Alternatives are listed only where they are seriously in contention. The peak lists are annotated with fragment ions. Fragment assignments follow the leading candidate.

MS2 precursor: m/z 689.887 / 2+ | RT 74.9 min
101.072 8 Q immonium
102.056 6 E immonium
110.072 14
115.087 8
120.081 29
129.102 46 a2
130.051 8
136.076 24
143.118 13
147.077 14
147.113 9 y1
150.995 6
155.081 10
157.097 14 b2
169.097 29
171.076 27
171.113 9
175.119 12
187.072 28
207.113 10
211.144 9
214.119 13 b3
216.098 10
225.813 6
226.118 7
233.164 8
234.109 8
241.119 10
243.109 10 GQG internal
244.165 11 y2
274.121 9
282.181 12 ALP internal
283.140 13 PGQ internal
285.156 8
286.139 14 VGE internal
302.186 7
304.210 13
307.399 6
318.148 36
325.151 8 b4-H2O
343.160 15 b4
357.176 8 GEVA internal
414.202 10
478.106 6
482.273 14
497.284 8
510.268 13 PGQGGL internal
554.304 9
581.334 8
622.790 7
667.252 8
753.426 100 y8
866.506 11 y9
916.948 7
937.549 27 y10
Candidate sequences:
1) GVGEVALPGQGGLPK, 99%
Monoisotopic mass: 1377.7616 Da
Cleavages seen: 8 of 14
From protein: LIM and cysteine-rich domains protein 1 (LMCD1, Q9NZU5)
Location: 195-209
Taxon: Homo sapiens
Neutral mass: 1377.759 Da
Peptide ends: one end was not made by the enzyme
Residues whose order the peaks leave open: G1-V2, P8-L13

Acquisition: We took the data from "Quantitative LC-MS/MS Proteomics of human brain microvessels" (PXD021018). Sample species: Homo sapiens. Conditions of this sample: material: brain microvessels; extract: tryptic peptides (FASP). Proteolysis: trypsin. Run on Q Exactive HF, fragmented with HCD.